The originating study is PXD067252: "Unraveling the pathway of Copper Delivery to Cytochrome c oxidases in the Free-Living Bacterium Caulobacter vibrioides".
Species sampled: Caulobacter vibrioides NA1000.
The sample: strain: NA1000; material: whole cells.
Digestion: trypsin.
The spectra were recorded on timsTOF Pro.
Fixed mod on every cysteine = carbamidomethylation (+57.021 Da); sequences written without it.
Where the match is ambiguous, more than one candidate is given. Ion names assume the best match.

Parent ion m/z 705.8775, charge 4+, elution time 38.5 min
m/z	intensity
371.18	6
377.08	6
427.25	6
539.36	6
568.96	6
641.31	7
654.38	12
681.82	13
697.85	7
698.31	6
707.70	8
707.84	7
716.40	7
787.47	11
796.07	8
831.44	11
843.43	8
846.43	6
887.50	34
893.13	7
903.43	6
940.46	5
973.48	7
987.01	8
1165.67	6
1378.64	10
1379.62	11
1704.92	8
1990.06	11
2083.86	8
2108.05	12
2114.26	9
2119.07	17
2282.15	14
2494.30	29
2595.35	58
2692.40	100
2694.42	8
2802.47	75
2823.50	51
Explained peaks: 1704.92 -> y15, 568.96 -> y15^3, 1990.06 -> y17, 2119.07 -> y18, 2282.15 -> y19, 2494.30 -> y21, 2595.35 -> y22, 2692.40 -> y23, 539.36 -> b5, 973.48 -> y9-17, 987.01 -> y17-17^2
Proposed peptide: KPTLVYEERPVELLYSTGADRLDR
ID confidence: 90%
Chemical formula: C125H202N34O40 | Calculated mass: 2819.4818 Da | Precursor error: -0.3 ppm | Share of listed intensity explained: 41% | Bond coverage: 7 of 23 | Organism: Caulobacter vibrioides | Residues whose order the peaks leave open: L4-V5, E8-R9, P10-R24